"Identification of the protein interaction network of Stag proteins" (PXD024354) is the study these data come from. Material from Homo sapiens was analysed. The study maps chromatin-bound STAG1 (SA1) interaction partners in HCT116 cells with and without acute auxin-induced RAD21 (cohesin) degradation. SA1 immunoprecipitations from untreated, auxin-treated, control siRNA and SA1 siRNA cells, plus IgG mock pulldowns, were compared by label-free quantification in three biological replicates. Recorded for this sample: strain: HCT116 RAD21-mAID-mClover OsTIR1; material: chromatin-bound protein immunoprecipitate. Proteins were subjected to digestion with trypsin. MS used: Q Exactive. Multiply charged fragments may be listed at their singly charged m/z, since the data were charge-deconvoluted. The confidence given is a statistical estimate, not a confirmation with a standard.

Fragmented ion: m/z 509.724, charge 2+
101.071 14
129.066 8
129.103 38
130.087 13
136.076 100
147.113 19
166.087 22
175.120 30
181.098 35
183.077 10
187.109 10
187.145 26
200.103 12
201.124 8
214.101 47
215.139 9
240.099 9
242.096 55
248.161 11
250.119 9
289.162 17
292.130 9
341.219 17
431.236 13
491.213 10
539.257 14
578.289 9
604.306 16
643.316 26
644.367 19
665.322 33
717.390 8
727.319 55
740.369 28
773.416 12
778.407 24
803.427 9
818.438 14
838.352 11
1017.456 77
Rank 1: YQGMGYGSR
Est. probability: 0.50
Alternative assignments: something unlisted (0.50)
Neutral mass: 1017.433 Da
What each peak is: 175.12 -> y1 +R, 539.26 -> y5, 727.32 -> y7 +GM, 292.13 -> b2 +YQ, 838.35 -> y8-NH3, 101.07 -> Q immonium, 136.08 -> Y immonium